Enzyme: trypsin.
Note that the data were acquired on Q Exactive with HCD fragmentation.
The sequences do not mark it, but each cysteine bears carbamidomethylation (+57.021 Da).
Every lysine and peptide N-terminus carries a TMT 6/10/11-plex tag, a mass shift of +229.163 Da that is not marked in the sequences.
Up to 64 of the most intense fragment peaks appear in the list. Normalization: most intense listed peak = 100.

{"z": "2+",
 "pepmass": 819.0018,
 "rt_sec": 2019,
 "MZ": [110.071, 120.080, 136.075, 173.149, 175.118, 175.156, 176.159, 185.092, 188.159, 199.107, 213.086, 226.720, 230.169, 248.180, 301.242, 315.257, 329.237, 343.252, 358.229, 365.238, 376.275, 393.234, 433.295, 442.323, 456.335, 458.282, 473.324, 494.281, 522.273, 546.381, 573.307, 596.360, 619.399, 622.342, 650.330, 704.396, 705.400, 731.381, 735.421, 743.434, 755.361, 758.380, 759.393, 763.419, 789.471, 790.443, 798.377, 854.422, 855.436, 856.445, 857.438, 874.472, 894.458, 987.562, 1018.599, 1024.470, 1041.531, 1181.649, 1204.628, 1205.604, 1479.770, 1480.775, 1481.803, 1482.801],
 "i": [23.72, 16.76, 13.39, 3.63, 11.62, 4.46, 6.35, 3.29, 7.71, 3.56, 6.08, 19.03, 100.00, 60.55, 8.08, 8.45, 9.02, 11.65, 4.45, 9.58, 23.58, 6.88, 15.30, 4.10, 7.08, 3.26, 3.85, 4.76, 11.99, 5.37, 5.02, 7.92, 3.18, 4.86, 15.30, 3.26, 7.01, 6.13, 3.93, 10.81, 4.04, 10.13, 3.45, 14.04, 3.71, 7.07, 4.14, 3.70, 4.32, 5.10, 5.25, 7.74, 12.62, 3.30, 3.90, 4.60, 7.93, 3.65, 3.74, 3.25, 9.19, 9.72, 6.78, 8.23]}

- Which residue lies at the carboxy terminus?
  Lysine, K.

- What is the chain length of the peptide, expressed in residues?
  11 amino acid residues.

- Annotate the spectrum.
  136.08 (Imm-Y), 230.17 (intact tag), 315.26 (a1), 343.25 (b1), 358.23 (y5-17^2+), 376.28 (y1), 433.30 (y2), 456.34 (b2), 546.38 (y3), 619.40 (b3), 1018.60 (y8), 1181.65 (y9)

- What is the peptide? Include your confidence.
    ILYGTQSVLGK [almost certain, 99%]
Another precursor seems to contribute: YEQLMFYGK, 2+, precursor 818.94. Ions: 522.27 (b2), 596.36 (y3), 650.33 (b3), 743.43 (y4), 763.42 (b4), 874.47 (y5), 894.46 (b5), 1041.53 (b6)